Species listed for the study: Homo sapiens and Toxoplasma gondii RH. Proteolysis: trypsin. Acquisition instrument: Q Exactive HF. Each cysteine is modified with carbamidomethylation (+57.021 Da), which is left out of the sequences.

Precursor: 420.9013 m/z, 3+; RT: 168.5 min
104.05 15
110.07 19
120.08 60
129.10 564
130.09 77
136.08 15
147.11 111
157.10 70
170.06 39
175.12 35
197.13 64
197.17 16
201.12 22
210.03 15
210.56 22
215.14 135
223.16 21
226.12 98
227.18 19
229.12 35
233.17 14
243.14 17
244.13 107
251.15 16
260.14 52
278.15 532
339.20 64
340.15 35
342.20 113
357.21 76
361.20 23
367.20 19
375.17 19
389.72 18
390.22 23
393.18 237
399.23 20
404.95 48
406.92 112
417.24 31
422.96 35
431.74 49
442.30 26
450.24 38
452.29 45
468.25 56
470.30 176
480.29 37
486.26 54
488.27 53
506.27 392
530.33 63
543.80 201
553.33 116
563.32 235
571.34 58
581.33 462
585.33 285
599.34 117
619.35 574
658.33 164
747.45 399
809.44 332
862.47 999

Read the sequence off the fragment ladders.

The precursor's neutral mass is 1259.682 Da, given m/z 420.9013 and charge 3+.

y ladder as read from the C-terminus, with water plus a proton (19.018) as the base:
y1 147.11: +128.09 = K
y2 278.15: +131.04 = M
y3 393.18: +115.03 = D
y4 506.27: +113.09 = L/I
y5 619.35: +113.08 = L/I
y6 747.45: +128.10 = K
y7 862.47: +115.02 = D
Beyond the last y ion, up to the whole peptide (MH+): 398.22 = a stretch of undetermined residues

So far the sequence reads [398.22 Da]DKLLDMK, with masses in place of the unread parts. Read L as L or I.

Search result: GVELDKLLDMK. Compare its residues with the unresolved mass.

- GVEL: calculated 398.217, observed 398.22
Calculated mass 1259.680 Da; observed 1259.682 Da.

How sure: 0.99
Explained peaks: 104.05 = imm. M | 129.10 = a2 | 130.09 = y1-NH3 | 147.11 = y1 | 157.10 = b2 | 201.12 = VE-CO internal | 215.14 = EL-CO internal | 227.18 = LL internal | 229.12 = VE internal | 243.14 = EL internal | 244.13 = DK internal | 260.14 = y2-H2O | 278.15 = y2 | 342.20 = VEL internal | 357.21 = LDK internal | 375.17 = y3-H2O | 393.18 = y3 | 431.74 = y7 2+ | 470.30 = LDKL internal | 486.26 = ELDK internal | 506.27 = y4 | 543.80 = y9-H2O 2+ | 619.35 = y5 | 747.45 = y6 | 862.47 = y7